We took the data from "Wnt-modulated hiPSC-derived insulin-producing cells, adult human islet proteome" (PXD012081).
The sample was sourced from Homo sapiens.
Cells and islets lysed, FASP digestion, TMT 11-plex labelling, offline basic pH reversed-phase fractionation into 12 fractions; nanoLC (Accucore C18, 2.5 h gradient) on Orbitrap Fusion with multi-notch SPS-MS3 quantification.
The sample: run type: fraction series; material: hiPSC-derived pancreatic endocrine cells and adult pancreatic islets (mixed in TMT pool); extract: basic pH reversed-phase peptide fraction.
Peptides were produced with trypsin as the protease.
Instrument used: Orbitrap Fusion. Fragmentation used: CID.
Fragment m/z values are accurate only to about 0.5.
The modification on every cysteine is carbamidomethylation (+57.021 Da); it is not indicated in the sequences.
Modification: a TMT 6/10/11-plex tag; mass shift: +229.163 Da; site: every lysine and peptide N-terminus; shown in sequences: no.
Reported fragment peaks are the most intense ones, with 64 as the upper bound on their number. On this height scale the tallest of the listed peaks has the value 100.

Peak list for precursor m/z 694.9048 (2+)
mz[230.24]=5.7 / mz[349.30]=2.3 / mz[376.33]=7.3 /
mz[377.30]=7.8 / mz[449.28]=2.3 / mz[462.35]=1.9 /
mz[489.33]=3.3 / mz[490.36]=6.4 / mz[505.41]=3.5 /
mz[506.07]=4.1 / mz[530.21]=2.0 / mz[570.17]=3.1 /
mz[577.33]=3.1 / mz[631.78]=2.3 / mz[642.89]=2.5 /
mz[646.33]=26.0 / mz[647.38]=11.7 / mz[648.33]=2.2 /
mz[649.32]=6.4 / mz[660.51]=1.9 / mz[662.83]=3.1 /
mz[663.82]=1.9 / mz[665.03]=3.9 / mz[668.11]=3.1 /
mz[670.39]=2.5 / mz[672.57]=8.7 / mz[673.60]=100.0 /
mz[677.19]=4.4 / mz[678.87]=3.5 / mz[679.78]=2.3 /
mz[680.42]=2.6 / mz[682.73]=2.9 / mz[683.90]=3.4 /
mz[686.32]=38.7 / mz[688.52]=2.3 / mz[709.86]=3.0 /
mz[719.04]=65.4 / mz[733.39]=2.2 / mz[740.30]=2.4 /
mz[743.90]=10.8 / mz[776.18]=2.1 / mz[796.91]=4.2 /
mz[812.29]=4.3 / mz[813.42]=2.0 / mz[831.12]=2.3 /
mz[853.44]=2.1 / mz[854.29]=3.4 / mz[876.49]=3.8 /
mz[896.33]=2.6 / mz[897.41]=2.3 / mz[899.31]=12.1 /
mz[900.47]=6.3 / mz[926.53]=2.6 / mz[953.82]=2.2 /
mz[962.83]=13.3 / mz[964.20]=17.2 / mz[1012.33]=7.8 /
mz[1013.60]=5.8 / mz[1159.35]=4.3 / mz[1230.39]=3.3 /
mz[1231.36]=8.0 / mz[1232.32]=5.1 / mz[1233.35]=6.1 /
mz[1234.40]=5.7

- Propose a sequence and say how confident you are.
  FISYCLK (99%)

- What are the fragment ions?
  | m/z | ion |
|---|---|
| 349.30 | a1 |
| 376.33 | y1 |
| 377.30 | b1 |
| 462.35 | a2 |
| 489.33 | y2 |
| 490.36 | b2 |
| 577.33 | b3 |
| 649.32 | y3 |
| 686.32 | precursor-H2O^2+ |
| 899.31 | y5 |
| 900.47 | b5 |
| 1013.60 | b6 |

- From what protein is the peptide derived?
  Mitotic checkpoint serine/threonine-protein kinase BUB1 (BUB1, O43683), residues 68 to 74.